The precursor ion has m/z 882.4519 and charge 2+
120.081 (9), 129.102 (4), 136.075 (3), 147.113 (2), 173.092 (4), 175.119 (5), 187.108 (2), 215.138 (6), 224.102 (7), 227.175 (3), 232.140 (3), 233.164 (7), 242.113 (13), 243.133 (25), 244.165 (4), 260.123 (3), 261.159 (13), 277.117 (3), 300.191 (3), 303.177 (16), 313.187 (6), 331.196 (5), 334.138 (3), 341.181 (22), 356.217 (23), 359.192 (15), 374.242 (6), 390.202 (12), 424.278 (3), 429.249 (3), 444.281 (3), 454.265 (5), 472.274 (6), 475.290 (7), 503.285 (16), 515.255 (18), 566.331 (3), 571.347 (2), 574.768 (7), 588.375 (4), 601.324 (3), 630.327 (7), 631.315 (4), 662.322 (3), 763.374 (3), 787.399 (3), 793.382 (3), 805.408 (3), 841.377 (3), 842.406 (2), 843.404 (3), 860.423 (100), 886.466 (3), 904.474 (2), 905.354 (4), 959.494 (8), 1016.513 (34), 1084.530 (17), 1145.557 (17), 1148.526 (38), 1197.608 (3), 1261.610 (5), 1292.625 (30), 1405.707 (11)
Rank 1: ATSVIFEGVPTFPDAGR
Chance of being right: 0.99
Modifications: none | Mass error: +0.1 ppm | Cleavages seen: 14 of 16 | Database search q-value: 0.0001 | Protein match: Acetyl-coenzyme A synthetase (AXG93_868s1380, A0A176VK83) | Residues: 378-394 | Organism: Marchantia polymorpha | Precursor neutral mass: 1762.889 Da | Order taken from the database: A1-T2, P13-D14
Fragment annotation: y1 at 175.119 | y2 at 232.140 | y3 at 303.177 | y5 at 515.255 | y6 at 662.322 | y7 at 763.374 | y8 at 860.423 | y9 at 959.494 | y10 at 1016.513 | y11 at 1145.557 | y12 at 1292.625 | y13 at 1405.707 | b2 at 173.092 | b3 at 260.123 | b4 at 359.192 | b5 at 472.274 | b8 at 805.408 | b9 at 904.474 | y8-H2O at 842.406 | y8-NH3 at 843.404 | b3-H2O at 242.113 | b4-H2O at 341.181 | b5-H2O at 454.265 | b8-H2O at 787.399 | b9-H2O at 886.466 | a4 at 331.196 | a5 at 444.281 | int SV at 187.108 | int IF-CO at 233.164 | int IF at 261.159 | int FE at 277.117 | int SVI at 300.191 | int FEG at 334.138 | int IFE at 390.202 | imm F at 120.081

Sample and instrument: The biological material was derived from Marchantia polymorpha. Thalli with rhizoids ground, urea/DTT extraction, chloroform-methanol precipitation, trypsin digest; pooled library SCX StageTip fractionation; EASY-nLC 1200 C18 nanoLC, Q Exactive Plus, data-dependent Top15 HCD. Digested with trypsin. Peptides were fragmented with HCD and the spectra were recorded on Q Exactive Plus.